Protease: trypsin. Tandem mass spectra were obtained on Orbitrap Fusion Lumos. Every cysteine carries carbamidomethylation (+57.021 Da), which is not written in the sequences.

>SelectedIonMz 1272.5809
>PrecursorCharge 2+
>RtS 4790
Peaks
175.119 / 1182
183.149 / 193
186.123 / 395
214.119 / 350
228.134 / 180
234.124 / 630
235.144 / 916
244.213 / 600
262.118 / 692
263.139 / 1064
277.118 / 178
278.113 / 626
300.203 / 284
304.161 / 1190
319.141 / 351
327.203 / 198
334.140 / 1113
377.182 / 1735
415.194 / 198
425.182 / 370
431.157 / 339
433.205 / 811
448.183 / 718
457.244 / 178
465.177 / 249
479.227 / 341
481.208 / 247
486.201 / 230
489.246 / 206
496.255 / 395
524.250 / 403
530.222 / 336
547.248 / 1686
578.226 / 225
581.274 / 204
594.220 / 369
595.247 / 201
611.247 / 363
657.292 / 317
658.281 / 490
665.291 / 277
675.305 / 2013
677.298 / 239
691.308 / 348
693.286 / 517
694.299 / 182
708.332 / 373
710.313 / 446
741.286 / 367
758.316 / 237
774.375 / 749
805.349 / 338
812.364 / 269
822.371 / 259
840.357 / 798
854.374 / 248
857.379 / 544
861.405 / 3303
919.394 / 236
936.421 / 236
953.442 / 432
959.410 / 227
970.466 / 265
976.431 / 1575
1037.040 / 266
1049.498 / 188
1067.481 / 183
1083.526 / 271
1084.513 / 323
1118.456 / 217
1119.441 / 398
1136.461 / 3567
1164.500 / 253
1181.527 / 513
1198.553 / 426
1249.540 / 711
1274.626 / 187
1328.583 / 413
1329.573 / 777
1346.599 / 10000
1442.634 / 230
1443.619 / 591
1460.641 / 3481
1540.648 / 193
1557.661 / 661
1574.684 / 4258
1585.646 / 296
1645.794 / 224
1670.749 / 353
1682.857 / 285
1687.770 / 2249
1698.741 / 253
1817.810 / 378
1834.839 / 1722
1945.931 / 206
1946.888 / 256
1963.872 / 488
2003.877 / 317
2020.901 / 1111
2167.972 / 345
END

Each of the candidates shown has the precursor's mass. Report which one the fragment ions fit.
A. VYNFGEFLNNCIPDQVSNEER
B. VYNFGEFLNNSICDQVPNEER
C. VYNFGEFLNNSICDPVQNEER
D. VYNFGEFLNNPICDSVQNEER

Candidate D, VYNFGEFLNNPICDSVQNEER. Matched b and y ions stand at 23 for A, 21 for B, 23 for C and 27 for D.

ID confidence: secure
Identified fragments: {"y1": 175.119, "internal LN": 228.134, "internal NF-CO": 234.124, "a2": 235.144, "internal NF": 262.118, "b2": 263.139, "internal EF": 277.118, "internal YN": 278.113, "y2": 304.161, "internal NFG": 319.141, "internal FGE": 334.140, "b3": 377.182, "y3-H2O": 415.194, "internal YNF": 425.182, "y3": 433.205, "internal NFGE": 448.183, "internal FGEF": 481.208, "internal PICD": 486.201, "internal FLNN": 489.246, "a4": 496.255, "b4": 524.250, "y4-NH3": 530.222, "y4": 547.248, "b5": 581.274, "y5-H2O": 657.292, "y5-NH3": 658.281, "y11-NH3++": 665.291, "y5": 675.305, "b6-NH3": 693.286, "b6": 710.313, "y6": 774.375, "b7-NH3": 840.357, "b7": 857.379, "y7": 861.405, "b8-NH3": 953.442, "y8-NH3": 959.410, "b8": 970.466, "y8": 976.431, "b9-NH3": 1067.481, "b9": 1084.513, "y9-H2O": 1118.456, "y9-NH3": 1119.441, "y9": 1136.461, "b10-NH3": 1181.527, "b10": 1198.553, "y10": 1249.540, "y11-H2O": 1328.583, "y11-NH3": 1329.573, "y11": 1346.599, "y12-H2O": 1442.634, "y12-NH3": 1443.619, "y12": 1460.641, "y13-NH3": 1557.661, "y13": 1574.684, "y14-NH3": 1670.749, "y14": 1687.770, "y15-NH3": 1817.810, "y15": 1834.839, "y16": 1963.872, "y17-NH3": 2003.877, "y17": 2020.901, "y18": 2167.972}